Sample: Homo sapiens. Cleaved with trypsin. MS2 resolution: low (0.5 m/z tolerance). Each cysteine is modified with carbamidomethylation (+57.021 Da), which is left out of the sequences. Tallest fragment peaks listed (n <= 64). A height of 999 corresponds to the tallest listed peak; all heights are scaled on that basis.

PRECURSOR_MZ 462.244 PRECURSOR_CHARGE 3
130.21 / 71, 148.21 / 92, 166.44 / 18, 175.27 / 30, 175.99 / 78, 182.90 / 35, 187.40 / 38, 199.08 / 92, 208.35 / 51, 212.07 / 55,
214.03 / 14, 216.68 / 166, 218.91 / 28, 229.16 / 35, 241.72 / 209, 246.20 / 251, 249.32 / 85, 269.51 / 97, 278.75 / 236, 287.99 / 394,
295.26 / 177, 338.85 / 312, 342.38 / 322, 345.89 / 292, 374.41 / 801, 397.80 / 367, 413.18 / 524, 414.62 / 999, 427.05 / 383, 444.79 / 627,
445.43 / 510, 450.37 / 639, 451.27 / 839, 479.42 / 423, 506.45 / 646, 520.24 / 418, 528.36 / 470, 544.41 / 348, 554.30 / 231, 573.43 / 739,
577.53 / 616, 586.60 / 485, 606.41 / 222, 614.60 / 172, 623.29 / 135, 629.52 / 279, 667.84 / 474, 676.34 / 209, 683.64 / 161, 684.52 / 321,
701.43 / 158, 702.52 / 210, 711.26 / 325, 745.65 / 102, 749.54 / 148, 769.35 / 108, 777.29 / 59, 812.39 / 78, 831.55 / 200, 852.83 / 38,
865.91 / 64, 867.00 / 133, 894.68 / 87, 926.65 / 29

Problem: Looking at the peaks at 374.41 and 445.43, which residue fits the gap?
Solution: Between the peaks lies a gap of 71.02, matching alanine (A), for which the residue mass is 71.04.

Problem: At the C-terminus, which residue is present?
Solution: Arginine (R).

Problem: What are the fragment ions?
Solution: 175.27 y1, 199.08 b3²⁺, 229.16 y2-NH3, 246.20 y2, 342.38 b6²⁺, 374.41 y3, 445.43 y4, 506.45 b9²⁺, 554.30 b5, 573.43 y5, 614.60 y11-H2O²⁺, 623.29 y11²⁺, 683.64 b6, 702.52 y6, 812.39 b7, 831.55 y7

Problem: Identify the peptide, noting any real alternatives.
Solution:
* [Delta:H(2)C(2)]-LKQSAEEQAQAR | 0.85
* anything else | 0.15